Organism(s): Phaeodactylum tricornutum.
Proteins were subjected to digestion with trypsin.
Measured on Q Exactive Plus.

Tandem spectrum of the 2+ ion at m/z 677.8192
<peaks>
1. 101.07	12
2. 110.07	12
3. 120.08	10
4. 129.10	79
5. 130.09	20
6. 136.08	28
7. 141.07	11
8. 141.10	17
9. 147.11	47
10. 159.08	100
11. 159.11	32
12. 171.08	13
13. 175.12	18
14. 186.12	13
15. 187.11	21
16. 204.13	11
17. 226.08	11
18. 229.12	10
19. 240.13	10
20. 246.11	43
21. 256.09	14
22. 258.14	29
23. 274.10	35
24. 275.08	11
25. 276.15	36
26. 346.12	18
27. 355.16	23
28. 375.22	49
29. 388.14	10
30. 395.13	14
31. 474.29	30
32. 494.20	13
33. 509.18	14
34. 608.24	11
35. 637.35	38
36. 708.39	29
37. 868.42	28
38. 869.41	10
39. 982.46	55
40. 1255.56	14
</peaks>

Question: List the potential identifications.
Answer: VSE[Carbamidomethyl]NC[Carbamidomethyl]AYVVEK
Confidence: probable, 90%
Alternative assignments: none

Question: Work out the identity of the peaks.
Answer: 129.10 [y1-H2O]; 130.09 [y1-NH3]; 136.08 [Imm-Y]; 147.11 [y1]; 159.11 [a2]; 187.11 [b2]; 229.12 [internal VE]; 246.11 [internal SE[Carbamidomethyl]-CO]; 256.09 [internal SE[Carbamidomethyl]-H2O]; 258.14 [y2-H2O]; 274.10 [internal SE[Carbamidomethyl]]; 275.08 [internal NC[Carbamidomethyl]]; 276.15 [y2]; 346.12 [internal NC[Carbamidomethyl]A]; 355.16 [b3-H2O]; 375.22 [y3]; 388.14 [internal SE[Carbamidomethyl]N]; 474.29 [y4]; 494.20 [internal C[Carbamidomethyl]AYV]; 509.18 [internal NC[Carbamidomethyl]AY]; 637.35 [y5]; 708.39 [y6]; 868.42 [y7]; 982.46 [y8]; 1255.56 [y10]

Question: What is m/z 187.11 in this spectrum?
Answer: m/z 187.11 corresponds to b2, i.e. the first 2 residues (VS), charge 1+.

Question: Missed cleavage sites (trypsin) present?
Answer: Zero.